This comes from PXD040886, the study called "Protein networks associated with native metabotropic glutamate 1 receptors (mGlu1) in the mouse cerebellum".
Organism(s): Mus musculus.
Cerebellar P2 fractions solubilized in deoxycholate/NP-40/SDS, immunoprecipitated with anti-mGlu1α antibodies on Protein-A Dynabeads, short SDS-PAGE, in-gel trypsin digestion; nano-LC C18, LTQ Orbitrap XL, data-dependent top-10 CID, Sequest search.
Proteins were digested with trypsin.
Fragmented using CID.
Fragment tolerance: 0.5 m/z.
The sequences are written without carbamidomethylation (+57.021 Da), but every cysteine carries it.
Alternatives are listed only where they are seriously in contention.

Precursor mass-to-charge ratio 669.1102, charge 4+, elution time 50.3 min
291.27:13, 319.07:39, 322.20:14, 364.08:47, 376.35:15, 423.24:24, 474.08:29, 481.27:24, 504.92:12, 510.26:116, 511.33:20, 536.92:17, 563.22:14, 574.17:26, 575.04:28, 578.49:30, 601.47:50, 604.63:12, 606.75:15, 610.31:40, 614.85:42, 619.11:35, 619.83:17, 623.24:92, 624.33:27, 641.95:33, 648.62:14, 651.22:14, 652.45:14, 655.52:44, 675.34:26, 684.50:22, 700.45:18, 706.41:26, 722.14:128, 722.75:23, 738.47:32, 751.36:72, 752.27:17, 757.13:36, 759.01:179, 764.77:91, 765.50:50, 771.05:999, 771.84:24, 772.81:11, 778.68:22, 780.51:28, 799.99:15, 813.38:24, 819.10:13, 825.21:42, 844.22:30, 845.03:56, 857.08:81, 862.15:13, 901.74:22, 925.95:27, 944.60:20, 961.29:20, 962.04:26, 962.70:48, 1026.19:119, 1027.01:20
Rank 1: SLYPPPPPPQHLQM(ox)LPLQLSTFR - high, 99%
Mods: oxidation on M14; Formula: C125H193N31O32S; Monoisotopic mass: 2672.4149 Da; Precursor error: -1.2 ppm; Matched intensity: 52%; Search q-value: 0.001; Protein: Metabotropic glutamate receptor 1 (Grm1, P97772); Position in protein: 1070-1092; Organism: Mus musculus; Residues whose order the peaks leave open: S1-Y3, P4-L12, Q13-L15, P16-L17, T21-R23
Peak identities: b_3 at 364.08, y_3 at 423.24, y_4 at 510.26, y_4 iso1 at 511.33, y_5 at 623.24, y_5 iso1 at 624.33, y_11²⁺ at 675.34, y_6 at 751.36, y_20-H2O³⁺ at 764.77, y_20³⁺ at 771.05, b_15²⁺ at 857.08, b_18²⁺ at 1026.19